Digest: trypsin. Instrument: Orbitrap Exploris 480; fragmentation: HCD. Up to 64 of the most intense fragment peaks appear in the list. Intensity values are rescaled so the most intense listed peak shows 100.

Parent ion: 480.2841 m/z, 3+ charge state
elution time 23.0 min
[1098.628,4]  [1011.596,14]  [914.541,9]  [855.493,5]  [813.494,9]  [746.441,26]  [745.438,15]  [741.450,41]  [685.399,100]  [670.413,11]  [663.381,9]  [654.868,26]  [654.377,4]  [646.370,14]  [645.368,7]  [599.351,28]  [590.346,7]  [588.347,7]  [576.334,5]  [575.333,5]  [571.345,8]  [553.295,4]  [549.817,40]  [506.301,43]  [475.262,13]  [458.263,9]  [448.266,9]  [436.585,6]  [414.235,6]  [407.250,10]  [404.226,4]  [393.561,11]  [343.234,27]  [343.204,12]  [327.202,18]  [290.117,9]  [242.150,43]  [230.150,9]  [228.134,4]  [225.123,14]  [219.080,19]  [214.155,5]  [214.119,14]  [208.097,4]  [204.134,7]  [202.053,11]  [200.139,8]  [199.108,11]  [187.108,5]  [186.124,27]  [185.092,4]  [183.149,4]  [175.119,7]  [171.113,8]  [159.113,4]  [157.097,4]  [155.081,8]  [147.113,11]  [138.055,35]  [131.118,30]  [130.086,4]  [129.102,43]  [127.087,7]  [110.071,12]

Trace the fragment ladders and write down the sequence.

The precursor appears at m/z 480.2841 with charge 3+; its neutral mass is 1437.830 Da.

y series, read from the C-terminus, starting from water plus a proton (19.018):
y1 175.119: +156.101 = R
y3 404.226: +229.107 = tentatively Q + T, order unknown
y4 475.262: +71.036 = A
y5 588.347: +113.085 = L/I
y6 685.399: +97.052 = P
y7 813.494: +128.095 = K
y8 914.541: +101.047 = T
y9 1011.596: +97.055 = P
y10 1098.628: +87.032 = S
Last y ion to whole peptide (MH+): 340.21 = an unresolved gap

That gives (340.21 Da)SPTKPLA(229.107 Da)R; these steps do not settle the rest. Read L as L or I.

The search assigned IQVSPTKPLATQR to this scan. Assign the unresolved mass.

340.21 Da is IQV, whose residues add up to 340.211.
229.107 Da is TQ, whose residues add up to 229.106.
Total: 1437.830 Da calculated, 1437.830 Da from the precursor.

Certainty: 99%
Assigned peaks: {"y6": 685.399, "b2": 242.150, "y9(2+)": 506.301, "y10(2+)": 549.817, "y11(2+)": 599.351, "y12-NH3(2+)": 654.868, "internal-PTK": 327.202, "b2-NH3": 225.123, "y9": 1011.596, "y4": 475.262, "y6(2+)": 343.204, "internal-PT": 199.108, "y7(2+)": 407.250, "y7": 813.494, "y12(2+)": 663.381, "internal-TK": 230.150, "y8": 914.541, "internal-PT-CO": 171.113, "internal-QV-CO": 200.139, "y11-H2O(2+)": 590.346, "y5": 588.347, "y1": 175.119, "internal-SPTK": 414.235, "a2": 214.155, "internal-VS": 187.108, "internal-SP": 185.092, "y3": 404.226, "y12-H2O(2+)": 654.377, "internal-SP-CO": 157.097, "internal-VS-CO": 159.113, "y10": 1098.628, "internal-QV": 228.134}